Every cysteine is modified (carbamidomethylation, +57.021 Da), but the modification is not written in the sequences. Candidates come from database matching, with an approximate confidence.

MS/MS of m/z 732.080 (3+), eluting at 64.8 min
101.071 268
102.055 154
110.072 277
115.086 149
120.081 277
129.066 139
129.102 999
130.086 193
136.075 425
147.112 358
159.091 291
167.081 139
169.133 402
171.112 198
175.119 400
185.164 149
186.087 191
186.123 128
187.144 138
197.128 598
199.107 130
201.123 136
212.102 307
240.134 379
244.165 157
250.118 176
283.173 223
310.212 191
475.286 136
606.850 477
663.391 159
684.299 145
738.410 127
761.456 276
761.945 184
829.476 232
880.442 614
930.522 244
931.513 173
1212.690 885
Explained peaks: y1 at 147.112; y4 at 475.286; y8 at 829.476; y9 at 930.522; y12 at 1212.690; y12++ at 606.850; y13++ at 663.391; y15++ at 761.456; y1-H2O at 129.102; y1-NH3 at 130.086; y19-NH3++ at 931.513; b3-H2O at 240.134; int(PVL) at 310.212; imm Q at 101.071
Proposed sequence: GSLGQGTAPVLPGKTGPTVTQVK selected as M+1
Match confidence: 90%
Elemental formula: C96H165N27O31 | Calculated mass: 2192.2165 Da | Intensity explained: 44% | Cleavages seen: 7 of 22 | Protein's organism: Homo sapiens | Precursor neutral mass: 2193.218 Da (M+1 peak) | Residues the ladder does not order: G1-A8, P9-V10, P12-K14, G16-V19, T20-V22

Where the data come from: The biological source of the sample is Homo sapiens. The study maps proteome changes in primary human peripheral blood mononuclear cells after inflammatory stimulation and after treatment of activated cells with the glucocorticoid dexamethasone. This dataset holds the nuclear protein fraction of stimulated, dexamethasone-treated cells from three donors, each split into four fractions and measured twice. Sample details: material: peripheral blood mononuclear cells; treatment: inflammatory stimulation plus dexamethasone; extract: nuclear proteins; method: Q Exactive LC-MS/MS. Digestion protease: trypsin. Fragmentation = HCD.